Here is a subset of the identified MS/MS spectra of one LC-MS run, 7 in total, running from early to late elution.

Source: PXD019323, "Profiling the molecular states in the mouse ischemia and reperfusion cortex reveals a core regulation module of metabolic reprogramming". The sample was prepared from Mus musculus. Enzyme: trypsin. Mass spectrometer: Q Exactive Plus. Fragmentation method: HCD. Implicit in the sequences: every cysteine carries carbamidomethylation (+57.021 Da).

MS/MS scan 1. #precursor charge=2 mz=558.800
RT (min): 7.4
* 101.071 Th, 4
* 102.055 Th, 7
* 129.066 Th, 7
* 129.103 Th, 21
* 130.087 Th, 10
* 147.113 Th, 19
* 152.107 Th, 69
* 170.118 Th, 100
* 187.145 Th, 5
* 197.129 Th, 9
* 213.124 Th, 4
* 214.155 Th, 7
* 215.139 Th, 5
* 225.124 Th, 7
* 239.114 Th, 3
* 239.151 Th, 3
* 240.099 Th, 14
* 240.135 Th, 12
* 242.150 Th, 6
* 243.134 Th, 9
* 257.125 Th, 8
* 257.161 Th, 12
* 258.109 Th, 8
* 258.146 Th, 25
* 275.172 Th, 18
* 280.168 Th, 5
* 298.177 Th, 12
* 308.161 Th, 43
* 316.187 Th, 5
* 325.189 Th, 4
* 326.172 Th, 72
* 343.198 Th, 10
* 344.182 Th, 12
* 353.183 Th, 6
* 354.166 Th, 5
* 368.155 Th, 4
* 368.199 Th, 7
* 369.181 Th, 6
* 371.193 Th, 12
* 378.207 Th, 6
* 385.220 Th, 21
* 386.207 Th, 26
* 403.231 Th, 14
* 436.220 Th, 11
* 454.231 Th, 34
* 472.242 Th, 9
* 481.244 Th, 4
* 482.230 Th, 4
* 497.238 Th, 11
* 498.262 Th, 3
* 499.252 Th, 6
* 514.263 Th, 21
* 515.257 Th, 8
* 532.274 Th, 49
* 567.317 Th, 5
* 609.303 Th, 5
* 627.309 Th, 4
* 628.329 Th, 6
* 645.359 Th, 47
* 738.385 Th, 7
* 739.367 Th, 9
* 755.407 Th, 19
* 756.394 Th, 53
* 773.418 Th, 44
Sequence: EK[+86.0368]QIEQQK (good)
Cleavages seen: 6 of 7
Explained peaks: immonium Q 101.071, a1 102.055, y1-H2O 129.103, y1-NH3 130.087, y1 147.113, internal QI-CO 214.155, internal IE-CO 215.139, internal IE-H2O 225.124, internal EQ-H2O 240.099, internal QI 242.150, internal IE 243.134, internal QQ 257.125, y2-H2O 257.161, internal EQ 258.109, y2-NH3 258.146, y2 275.172, a2 316.187, b2-H2O 326.172, internal K[+86.0368]Q 343.198, b2 344.182, internal QIE-H2O 353.183, internal QIE 371.193, y6-H2O^2 378.207, y3-H2O 385.220, y3-NH3 386.207, y3 403.231, b3-H2O 454.231, b3 472.242, internal QIEQ 499.252, y4-H2O 514.263, y4 532.274, b4-H2O 567.317, y5-NH3 628.329, y5 645.359, y6-H2O 755.407, y6-NH3 756.394, y6 773.418

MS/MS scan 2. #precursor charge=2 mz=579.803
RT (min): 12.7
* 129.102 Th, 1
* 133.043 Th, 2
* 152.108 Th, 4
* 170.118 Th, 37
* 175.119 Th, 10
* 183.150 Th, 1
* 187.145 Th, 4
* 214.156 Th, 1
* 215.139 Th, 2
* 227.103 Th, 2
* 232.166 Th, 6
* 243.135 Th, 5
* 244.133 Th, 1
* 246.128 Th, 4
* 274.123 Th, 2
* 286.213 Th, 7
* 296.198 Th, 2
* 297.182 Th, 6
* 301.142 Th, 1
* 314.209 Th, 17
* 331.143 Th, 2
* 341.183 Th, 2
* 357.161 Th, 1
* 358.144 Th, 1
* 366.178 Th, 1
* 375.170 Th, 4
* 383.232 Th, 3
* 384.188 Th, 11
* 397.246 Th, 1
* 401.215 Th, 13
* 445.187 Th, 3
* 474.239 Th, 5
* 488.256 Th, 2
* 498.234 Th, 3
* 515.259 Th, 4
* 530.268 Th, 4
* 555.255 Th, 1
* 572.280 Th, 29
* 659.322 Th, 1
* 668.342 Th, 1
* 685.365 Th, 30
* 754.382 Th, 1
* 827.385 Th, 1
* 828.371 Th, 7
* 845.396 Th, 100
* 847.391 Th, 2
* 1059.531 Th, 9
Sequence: VK[+86.0368]CLGNPER (good)
Cleavages seen: 7 of 8
Explained peaks: immonium C(cam) 133.043, y1 175.119, internal PE 227.103, internal CL-CO 246.128, internal CL 274.123, a2 286.213, b2-H2O 296.198, b2-NH3 297.182, b2 314.209, internal CLG 331.143, internal K[+86.0368]C 375.170, y3-NH3 384.188, y3 401.215, internal CLGN 445.187, b3 474.239, internal K[+86.0368]CL 488.256, y4-NH3 498.234, y4 515.259, y8^2 530.268, y5-NH3 555.255, y5 572.280, y6-NH3 668.342, y6 685.365, y7-H2O 827.385, y7-NH3 828.371, y7 845.396, y8 1059.531

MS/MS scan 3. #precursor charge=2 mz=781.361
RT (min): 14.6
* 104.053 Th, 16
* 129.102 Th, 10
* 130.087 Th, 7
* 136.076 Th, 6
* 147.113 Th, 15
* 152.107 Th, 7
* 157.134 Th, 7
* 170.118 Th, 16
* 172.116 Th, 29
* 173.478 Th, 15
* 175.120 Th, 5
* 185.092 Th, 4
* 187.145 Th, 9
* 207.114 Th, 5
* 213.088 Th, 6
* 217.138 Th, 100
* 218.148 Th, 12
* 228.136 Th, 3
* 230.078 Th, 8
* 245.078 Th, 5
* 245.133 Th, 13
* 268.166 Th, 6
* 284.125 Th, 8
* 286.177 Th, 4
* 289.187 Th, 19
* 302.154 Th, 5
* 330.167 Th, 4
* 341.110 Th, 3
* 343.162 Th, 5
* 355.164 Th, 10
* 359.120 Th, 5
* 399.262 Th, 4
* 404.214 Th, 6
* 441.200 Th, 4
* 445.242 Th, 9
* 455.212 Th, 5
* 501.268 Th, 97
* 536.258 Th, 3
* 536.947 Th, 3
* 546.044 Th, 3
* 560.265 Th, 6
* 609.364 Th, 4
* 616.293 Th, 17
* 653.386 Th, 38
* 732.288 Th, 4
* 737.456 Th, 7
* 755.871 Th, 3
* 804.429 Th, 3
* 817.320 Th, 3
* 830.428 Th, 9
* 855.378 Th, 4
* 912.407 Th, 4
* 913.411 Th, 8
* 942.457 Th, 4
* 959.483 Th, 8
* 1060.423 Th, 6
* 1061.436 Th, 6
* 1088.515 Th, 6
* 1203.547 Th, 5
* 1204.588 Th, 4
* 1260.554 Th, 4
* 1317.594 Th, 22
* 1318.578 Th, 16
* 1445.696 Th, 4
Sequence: MLGGDEEK[+86.0368]DPDAAK (good)
Cleavages seen: 12 of 13
Explained peaks: immonium M 104.053, y1-H2O 129.102, y1-NH3 130.087, y1 147.113, internal DP-CO 185.092, internal DP 213.088, a2 217.138, y2 218.148, internal LGG 228.136, internal GGD 230.078, internal DE 245.078, b2 245.133, internal PDA 284.125, y3 289.187, b3 302.154, internal K[+86.0368]D 330.167, internal LGGD 343.162, internal PDAA 355.164, internal GGDE 359.120, y4 404.214, y5 501.268, y6 616.293, b7 732.288, y7 830.428, y8-NH3 942.457, y8 959.483, b9 1061.436, y9 1088.515, y10 1203.547, y11 1260.554, y12 1317.594

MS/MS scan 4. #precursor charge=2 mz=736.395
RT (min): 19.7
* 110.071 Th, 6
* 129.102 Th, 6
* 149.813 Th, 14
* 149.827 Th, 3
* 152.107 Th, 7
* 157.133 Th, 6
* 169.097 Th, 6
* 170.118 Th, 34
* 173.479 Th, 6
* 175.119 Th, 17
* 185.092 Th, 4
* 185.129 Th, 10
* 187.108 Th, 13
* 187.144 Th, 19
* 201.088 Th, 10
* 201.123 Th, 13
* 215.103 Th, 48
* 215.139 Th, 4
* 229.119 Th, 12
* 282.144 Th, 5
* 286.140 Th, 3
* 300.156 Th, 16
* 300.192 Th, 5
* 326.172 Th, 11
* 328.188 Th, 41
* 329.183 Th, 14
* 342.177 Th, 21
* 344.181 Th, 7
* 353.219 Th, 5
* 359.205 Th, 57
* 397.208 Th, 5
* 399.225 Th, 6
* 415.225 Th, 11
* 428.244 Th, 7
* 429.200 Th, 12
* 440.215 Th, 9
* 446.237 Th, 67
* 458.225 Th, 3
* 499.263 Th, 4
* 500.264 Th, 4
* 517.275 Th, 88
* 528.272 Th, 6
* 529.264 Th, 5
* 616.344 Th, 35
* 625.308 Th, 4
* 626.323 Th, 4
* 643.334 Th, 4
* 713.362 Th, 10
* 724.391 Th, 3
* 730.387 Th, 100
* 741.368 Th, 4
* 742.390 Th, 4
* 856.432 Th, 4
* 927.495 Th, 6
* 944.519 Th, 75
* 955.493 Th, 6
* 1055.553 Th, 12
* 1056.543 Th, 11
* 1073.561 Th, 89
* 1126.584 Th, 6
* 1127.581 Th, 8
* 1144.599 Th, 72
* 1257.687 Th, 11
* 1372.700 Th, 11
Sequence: VDLAEK[+86.0368]NVASPSR (good)
Cleavages seen: 11 of 12
Explained peaks: internal LA-CO 157.133, y1 175.119, internal SP 185.092, internal LA 185.129, a2 187.108, internal AE 201.088, internal DL-CO 201.123, b2 215.103, internal DL 229.119, internal DLA 300.156, a3 300.192, internal EK[+86.0368]-H2O 326.172, b3 328.188, internal K[+86.0368]N 329.183, y3-NH3 342.177, internal EK[+86.0368] 344.181, y3 359.205, b4 399.225, internal DLAE 429.200, internal EK[+86.0368]N-H2O 440.215, y4 446.237, internal EK[+86.0368]N 458.225, y5-H2O 499.263, y5 517.275, b5 528.272, internal AEK[+86.0368]N 529.264, y6 616.344, y7-NH3 713.362, b6-H2O 724.391, y7 730.387, y8-NH3 927.495, y8 944.519, y9-H2O 1055.553, y9-NH3 1056.543, y9 1073.561, y10-H2O 1126.584, y10-NH3 1127.581, y10 1144.599, y11 1257.687, y12 1372.700

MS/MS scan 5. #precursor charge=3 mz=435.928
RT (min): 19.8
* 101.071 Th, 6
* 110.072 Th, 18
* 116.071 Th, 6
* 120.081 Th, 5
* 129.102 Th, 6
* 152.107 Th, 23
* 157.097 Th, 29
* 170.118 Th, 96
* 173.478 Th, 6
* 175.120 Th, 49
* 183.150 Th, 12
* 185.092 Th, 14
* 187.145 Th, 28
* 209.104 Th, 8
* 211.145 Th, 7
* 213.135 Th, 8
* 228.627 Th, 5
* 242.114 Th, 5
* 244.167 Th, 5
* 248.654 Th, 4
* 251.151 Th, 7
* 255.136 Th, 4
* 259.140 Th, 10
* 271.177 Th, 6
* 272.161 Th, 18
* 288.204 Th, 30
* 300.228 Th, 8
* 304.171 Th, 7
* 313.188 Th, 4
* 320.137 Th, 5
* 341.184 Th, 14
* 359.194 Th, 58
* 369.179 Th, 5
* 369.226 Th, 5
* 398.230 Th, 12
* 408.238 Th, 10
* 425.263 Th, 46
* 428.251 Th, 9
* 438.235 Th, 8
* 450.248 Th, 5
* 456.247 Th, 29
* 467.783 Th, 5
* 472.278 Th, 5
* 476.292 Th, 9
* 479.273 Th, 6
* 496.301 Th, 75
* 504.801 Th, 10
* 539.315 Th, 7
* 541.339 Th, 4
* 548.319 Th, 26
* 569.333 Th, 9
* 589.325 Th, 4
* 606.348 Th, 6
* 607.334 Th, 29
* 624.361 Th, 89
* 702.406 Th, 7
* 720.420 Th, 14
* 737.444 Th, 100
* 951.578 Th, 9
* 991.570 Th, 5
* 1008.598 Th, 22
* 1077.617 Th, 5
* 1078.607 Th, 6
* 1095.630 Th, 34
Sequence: LPSGK[+86.0368]LQAHLR (good)
Cleavages seen: 10 of 10
Explained peaks: immonium Q 101.071, immonium H 110.072, internal PS-CO 157.097, y1 175.120, a2 183.150, internal PS 185.092, internal AH 209.104, b2 211.145, y3^2 213.135, internal PSG 242.114, internal GK[+86.0368]-CO 244.167, y4^2 248.654, internal HL 251.151, y2-NH3 271.177, internal GK[+86.0368] 272.161, y2 288.204, y5-NH3^2 304.171, internal LQA 313.188, internal SGK[+86.0368]-H2O 341.184, internal SGK[+86.0368] 359.194, y6^2 369.226, y10^3 398.230, y3-NH3 408.238, y3 425.263, internal LQAH 450.248, internal PSGK[+86.0368] 456.247, y7-NH3^2 467.783, internal SGK[+86.0368]L 472.278, y7^2 476.292, y4-NH3 479.273, y4 496.301, y8^2 504.801, y9-H2O^2 539.315, a5 541.339, y9^2 548.319, b5 569.333, y5-NH3 607.334, y5 624.361, y6-NH3 720.420, y6 737.444, y7 951.578, y8-NH3 991.570, y8 1008.598, y9-H2O 1077.617, y9-NH3 1078.607, y9 1095.630

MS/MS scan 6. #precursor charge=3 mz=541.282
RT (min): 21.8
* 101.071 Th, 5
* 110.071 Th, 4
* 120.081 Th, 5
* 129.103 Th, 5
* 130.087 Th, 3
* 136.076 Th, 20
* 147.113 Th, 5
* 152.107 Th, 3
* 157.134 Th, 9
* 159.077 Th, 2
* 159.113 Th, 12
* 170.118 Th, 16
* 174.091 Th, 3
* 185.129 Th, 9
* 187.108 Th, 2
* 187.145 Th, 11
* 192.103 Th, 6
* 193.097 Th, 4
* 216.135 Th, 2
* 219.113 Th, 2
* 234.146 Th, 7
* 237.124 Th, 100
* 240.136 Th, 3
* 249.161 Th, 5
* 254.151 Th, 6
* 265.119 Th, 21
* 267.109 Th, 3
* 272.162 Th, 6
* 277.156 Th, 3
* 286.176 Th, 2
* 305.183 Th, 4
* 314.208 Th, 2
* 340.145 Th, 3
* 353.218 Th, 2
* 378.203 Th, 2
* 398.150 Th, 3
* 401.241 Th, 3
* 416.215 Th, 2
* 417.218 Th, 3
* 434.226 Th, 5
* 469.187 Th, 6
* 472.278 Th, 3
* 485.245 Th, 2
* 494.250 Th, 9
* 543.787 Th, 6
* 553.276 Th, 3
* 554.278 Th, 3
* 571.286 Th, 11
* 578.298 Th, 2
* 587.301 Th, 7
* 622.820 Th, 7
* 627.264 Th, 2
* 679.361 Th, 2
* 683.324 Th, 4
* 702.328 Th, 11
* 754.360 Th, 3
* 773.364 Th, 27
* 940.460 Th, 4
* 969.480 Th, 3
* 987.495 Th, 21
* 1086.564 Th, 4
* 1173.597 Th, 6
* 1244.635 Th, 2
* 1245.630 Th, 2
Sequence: TYLASVK[+86.0368]AMHEASK (good)
Cleavages seen: 12 of 13
Explained peaks: immonium H 110.071, y1-H2O 129.103, y1-NH3 130.087, immonium Y 136.076, y1 147.113, internal LA-CO 157.134, internal AS 159.077, internal SV-CO 159.113, internal LA 185.129, internal SV 187.108, y2-H2O 216.135, y2 234.146, a2 237.124, internal YL-CO 249.161, internal LAS-H2O 254.151, b2 265.119, internal HE 267.109, internal LAS 272.162, internal YL 277.156, internal K[+86.0368]A 286.176, y3 305.183, internal VK[+86.0368] 314.208, internal AMH 340.145, b3 378.203, internal MHE 398.150, internal SVK[+86.0368] 401.241, y4-H2O 416.215, internal K[+86.0368]AM 417.218, y4 434.226, internal AMHE 469.187, internal ASVK[+86.0368] 472.278, y8-H2O^2 485.245, y8^2 494.250, y9^2 543.787, y5-H2O 553.276, internal K[+86.0368]AMH 554.278, y5 571.286, y10-H2O^2 578.298, y10^2 587.301, y11^2 622.820, y12^2 679.361, y6 702.328, y7 773.364, y8-H2O 969.480, y8 987.495, y9 1086.564, y10 1173.597, y11 1244.635, y11 13C 1245.630

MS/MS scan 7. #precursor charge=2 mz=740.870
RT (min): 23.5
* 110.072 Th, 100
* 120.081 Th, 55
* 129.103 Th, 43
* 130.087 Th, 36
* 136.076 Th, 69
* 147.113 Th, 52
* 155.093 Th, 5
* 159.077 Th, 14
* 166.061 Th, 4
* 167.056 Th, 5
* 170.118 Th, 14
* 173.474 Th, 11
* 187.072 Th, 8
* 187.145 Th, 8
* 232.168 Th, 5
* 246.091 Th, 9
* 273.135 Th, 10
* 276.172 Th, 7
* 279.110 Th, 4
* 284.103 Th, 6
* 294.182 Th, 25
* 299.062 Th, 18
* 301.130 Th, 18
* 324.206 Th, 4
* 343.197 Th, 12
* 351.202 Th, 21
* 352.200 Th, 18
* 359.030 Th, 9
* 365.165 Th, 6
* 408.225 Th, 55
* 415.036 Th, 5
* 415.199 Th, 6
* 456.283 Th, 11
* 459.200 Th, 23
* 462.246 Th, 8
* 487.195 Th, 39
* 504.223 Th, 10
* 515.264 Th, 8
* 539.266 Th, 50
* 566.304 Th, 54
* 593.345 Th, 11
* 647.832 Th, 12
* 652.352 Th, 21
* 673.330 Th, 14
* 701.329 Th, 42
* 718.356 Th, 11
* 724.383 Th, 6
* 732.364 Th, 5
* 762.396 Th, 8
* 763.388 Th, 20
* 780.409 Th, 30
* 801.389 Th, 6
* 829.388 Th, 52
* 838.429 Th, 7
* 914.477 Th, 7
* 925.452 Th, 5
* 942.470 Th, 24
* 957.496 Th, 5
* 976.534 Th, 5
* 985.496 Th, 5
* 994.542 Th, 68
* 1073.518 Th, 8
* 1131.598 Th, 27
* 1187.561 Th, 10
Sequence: DAYHK[+86.0368]QIMGGFK (good)
Cleavages seen: 10 of 11
Explained peaks: immonium H 110.072, immonium F 120.081, y1-H2O 129.103, y1-NH3 130.087, immonium Y 136.076, y1 147.113, a2 159.077, b2 187.072, internal MGG 246.091, internal YH-CO 273.135, y2-H2O 276.172, y2 294.182, internal YH 301.130, internal HK[+86.0368]-CO 324.206, internal K[+86.0368]Q 343.197, y3 351.202, internal HK[+86.0368] 352.200, y4 408.225, b6^2 415.199, internal K[+86.0368]QI 456.283, a4 459.200, b4 487.195, internal YHK[+86.0368] 515.264, y5 539.266, y9^2 566.304, internal HK[+86.0368]QI 593.345, y10^2 647.832, y6 652.352, a5 673.330, b5 701.329, y7-NH3 763.388, y7 780.409, a6 801.389, b6 829.388, a7 914.477, b7-NH3 925.452, b7 942.470, y8 994.542, b8 1073.518, y9 1131.598, b10 1187.561